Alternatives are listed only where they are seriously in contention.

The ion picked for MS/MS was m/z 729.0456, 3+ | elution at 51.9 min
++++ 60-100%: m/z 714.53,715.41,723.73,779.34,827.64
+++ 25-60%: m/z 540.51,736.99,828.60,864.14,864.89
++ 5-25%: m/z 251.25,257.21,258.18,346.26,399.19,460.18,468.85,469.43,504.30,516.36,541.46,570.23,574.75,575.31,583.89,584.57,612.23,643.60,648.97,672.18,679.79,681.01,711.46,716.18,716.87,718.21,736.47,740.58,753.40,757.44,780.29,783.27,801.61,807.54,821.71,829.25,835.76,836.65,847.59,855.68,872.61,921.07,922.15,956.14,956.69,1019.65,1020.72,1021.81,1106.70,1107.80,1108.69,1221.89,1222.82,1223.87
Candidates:
#1 LRESIDLHDSFDQIGLAQK [secure]
Modified residues: none | Formula: C95H153N27O32 | Precursor mass error: -1.2 ppm | Intensity explained: 49% | Cleavages seen: 13 of 18 | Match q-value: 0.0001 | Observed mass: 2184.115 Da | Residues whose order the peaks leave open: L1-E3, S4-D6, Q18-K19
Identified fragments: y2-H2O 257.21; y3 346.26; b3 399.19; b4-NH3 469.43; y5 516.36; b9²⁺ 540.51; b10²⁺ 583.89; b6 714.53; y13²⁺ 736.47; y7-NH3 740.58; y7 757.44; b13²⁺ 779.34; b7 827.64; b7 iso1 828.60; b14²⁺ 835.76; b15²⁺ 864.14; y8 872.61; b17²⁺ 956.14; y9 1019.65; y10 1106.70; y10 iso1 1107.80; y11 1221.89; y11 iso1 1222.82

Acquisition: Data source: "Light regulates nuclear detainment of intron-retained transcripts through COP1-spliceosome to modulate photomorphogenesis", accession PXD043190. In terms of species, the sample is from Arabidopsis thaliana. Recorded for this sample: genotype: DCS4 overexpression (Flag tag); treatment: immunoprecipitation bait DCS4 (Flag tag). enzyme=trypsin. Spectra were acquired by HCD fragmentation; the instrument was Orbitrap Fusion. Expect fragment mass errors of up to 0.5 m/z.